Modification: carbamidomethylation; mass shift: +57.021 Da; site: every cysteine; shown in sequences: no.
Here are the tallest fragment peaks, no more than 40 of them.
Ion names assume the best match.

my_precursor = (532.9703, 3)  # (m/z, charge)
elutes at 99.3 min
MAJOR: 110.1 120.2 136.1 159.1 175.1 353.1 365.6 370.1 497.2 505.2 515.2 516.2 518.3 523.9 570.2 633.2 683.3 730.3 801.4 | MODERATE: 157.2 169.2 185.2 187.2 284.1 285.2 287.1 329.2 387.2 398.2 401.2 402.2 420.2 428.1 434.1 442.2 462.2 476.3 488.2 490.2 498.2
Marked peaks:
- 175.1: y1
- 387.2: y3
- 518.3: y4
- 633.2: y5
- 730.3: y6
- 801.4: y7
- 401.2: y7²⁺
- 329.2: b3
- 442.2: b4
- 570.2: b5
- 683.3: b6
- 434.1: b8²⁺
- 159.1: immonium W
Top hit: AAWLQIIAPDMLVR (firm, 99%)
Explained intensity: 37%
Backbone bonds with an ion: 10 of 13
Order not fixed by the main ion series: A1-W3, L12-V13

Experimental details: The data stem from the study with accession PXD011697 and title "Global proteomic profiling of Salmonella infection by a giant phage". The sample analysed here came from Salmonella phage SPN3US. The sample: material: cells; medium: M9CA medium with glucose. Protease for the digest: trypsin. What were the spectra measured on? Orbitrap Fusion Lumos. The fragment scans are low resolution (about ±0.5 m/z).